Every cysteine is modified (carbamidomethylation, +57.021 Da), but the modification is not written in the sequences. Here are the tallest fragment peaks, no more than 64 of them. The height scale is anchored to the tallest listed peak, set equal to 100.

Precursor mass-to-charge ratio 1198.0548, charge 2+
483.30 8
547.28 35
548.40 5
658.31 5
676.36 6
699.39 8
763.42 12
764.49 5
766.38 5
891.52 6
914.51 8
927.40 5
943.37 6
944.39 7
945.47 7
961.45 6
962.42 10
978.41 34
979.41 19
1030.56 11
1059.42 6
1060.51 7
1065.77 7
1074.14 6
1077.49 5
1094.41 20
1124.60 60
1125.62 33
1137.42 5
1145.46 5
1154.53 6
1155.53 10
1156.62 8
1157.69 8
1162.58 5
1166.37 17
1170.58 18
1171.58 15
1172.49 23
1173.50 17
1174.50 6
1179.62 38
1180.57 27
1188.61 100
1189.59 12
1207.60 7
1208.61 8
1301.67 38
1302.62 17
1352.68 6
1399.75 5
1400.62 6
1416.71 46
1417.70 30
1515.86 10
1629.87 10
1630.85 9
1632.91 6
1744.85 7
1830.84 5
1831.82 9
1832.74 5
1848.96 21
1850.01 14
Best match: YTASNNDNVDLPLSQSEPVM(+15.99)GK (high)
Chemical formula: C100H159N27O39S; Calculated mass: 2394.1009 Da; Precursor error: -2.5 ppm; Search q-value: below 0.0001; Taxon: Magallana gigas
Peak assignments: y5 547.28, y6 676.36, y7 763.42, y8 891.52, y9 978.41, y11 1188.61, y12 1301.67, y13 1416.71, y14 1515.86, y15 1629.87, y16 1744.85, y19²⁺ 1030.56, b7 766.38, b9 979.41, b10 1094.41, b11 1207.60, b15 1632.91, b17 1848.96, y6-H2O 658.31, y11-H2O 1170.58, b9-NH3 962.42, b10-NH3 1077.49, b13-NH3 1400.62, b17-H2O 1830.84, b17-NH3 1831.82, y5 iso1 548.40, y7 iso1 764.49, y11 iso1 1189.59, y12 iso1 1302.62, y15 iso1 1630.85, b17-NH3 iso1 1832.74, b17 iso1 1850.01

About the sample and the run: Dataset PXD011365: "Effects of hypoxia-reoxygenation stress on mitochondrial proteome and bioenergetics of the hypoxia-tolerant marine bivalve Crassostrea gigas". The sample was sourced from Magallana gigas. Conditions of this sample: material: gill mitochondria; extract: phosphoprotein-enriched mitochondrial proteins. Protease for the digest: trypsin. MS2 resolution: low (0.5 m/z tolerance).